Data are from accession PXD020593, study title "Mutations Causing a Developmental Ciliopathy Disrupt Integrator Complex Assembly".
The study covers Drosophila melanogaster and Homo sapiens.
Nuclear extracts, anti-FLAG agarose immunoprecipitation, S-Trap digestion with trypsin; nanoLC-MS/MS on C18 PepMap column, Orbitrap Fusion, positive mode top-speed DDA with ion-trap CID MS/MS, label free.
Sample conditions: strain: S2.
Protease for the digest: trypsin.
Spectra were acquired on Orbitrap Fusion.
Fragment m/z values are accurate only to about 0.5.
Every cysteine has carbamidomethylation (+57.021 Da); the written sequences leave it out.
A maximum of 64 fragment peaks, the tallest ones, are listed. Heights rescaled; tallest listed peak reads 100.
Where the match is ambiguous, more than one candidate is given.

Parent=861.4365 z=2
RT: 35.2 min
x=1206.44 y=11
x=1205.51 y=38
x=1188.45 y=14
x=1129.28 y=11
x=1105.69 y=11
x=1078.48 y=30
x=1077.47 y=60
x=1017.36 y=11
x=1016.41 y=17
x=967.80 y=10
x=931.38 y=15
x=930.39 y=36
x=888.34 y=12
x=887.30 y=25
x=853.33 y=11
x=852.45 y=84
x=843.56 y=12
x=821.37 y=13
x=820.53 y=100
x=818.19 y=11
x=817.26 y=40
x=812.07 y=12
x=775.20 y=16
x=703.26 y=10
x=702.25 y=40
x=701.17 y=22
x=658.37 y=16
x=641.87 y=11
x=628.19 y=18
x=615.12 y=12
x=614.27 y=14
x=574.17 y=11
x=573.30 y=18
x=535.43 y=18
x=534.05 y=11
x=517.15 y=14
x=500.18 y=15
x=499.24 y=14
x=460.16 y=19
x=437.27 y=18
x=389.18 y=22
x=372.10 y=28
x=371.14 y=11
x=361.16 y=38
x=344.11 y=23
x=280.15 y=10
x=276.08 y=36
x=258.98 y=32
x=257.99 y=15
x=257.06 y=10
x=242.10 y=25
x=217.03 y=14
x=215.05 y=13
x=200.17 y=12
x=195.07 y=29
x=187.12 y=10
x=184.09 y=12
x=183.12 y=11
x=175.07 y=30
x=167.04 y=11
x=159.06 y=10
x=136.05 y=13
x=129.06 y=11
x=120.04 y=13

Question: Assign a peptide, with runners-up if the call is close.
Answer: QM(+15.99)IQQFLDELVWR
Confidence in the match: 0.99
Runners-up: nothing close

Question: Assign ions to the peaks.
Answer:
m/z 120.04: Imm-F
m/z 159.06: Imm-W
m/z 175.07: y1+
m/z 257.99: b2-H2O+
m/z 258.98: b2-NH3+
m/z 276.08: b2+
m/z 344.11: y2-NH3+
m/z 361.16: y2+ or a3+
m/z 371.14: b3-H2O+
m/z 372.10: b3-NH3+
m/z 389.18: b3+
m/z 460.16: y3+
m/z 500.18: b4-NH3+
m/z 517.15: b4+
m/z 573.30: y4+
m/z 628.19: b5-NH3+
m/z 702.25: y5+
m/z 703.26: y5+ isotope
m/z 775.20: b6-NH3+
m/z 817.26: y6+
m/z 818.19: y6+ isotope
m/z 852.45: precursor-H2O++
m/z 887.30: b7-H2O+
m/z 930.39: y7+
m/z 931.38: y7+ isotope
m/z 1077.47: y8+
m/z 1078.48: y8+ isotope
m/z 1205.51: y9+
m/z 1206.44: y9+ isotope

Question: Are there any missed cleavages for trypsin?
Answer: It has none.

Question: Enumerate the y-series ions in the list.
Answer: y1, y3, y4, y5, y6, y7, y8 and y9.

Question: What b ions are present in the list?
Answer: b2, b3 and b4.